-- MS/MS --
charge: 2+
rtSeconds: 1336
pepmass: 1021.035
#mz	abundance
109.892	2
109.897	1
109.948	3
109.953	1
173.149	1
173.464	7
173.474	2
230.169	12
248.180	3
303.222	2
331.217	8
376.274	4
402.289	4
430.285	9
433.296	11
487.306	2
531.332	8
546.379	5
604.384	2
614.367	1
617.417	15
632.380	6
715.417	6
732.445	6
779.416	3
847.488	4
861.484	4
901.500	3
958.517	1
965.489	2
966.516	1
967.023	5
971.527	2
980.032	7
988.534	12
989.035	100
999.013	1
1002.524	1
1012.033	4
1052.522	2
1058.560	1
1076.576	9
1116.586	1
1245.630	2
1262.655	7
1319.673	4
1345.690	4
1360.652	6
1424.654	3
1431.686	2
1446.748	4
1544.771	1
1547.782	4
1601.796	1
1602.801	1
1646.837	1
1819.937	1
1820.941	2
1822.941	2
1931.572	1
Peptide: (+229.16)-TVTTM(+15.99)WSQEDALGK(+229.16)
Conf.: near certain
PTMs: a TMT 6/10/11-plex tag on the N-terminus, oxidation on M5 and a TMT 6/10/11-plex tag on K14
Chemical formula: C83[13C]8H147N19[15N]2O29S
Calculated monoisotopic mass: 2040.0603 Da
Matched intensity: 79%
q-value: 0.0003
From protein: methylmalonate-semialdehyde dehydrogenase (CoA acylating) (CTHT_0053600, G0SBH5)
Protein's organism: Chaetomium thermophilum
Order taken from the database: none
Peak identities: y1 at 376.274; y2 at 433.296; y3 at 546.379; y4 at 617.417; y5 at 732.445; y6 at 861.484; y8 at 1076.576; y9 at 1262.655; b1 at 331.217; b2 at 430.285; b3 at 531.332; b4 at 632.380; b5 at 779.416; b6 at 965.489; b7 at 1052.522; b10 at 1424.654; y5-17 at 715.417; y7-18 at 971.527; y8-18 at 1058.560; y9-17 at 1245.630; y10-64 at 1345.690; y12-64 at 1547.782; b4-18 at 614.367; b6-64 at 901.500; b8-64 at 1116.586; b10-64 at 1360.652; b11-64 at 1431.686; b12-64 at 1544.771; b13-64 at 1601.796; a1 at 303.222; a2 at 402.289; a4 at 604.384; precursor-64^2 at 989.035; precursor-18^2 at 1012.033; intact tag at 230.169; b13-64+i at 1602.801

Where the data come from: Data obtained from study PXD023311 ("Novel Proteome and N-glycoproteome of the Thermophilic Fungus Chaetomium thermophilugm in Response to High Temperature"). The sample was sourced from Thermochaetoides thermophila. Conditions of this sample: strain: CGMCC 3.17990; material: mycelium; medium: CCM medium; time: 3 days growth; temperature: 30, 50 and 55 °C mixed in one TMT set; fraction: 17. Digestion: trypsin. Setup: Q Exactive Plus, HCD.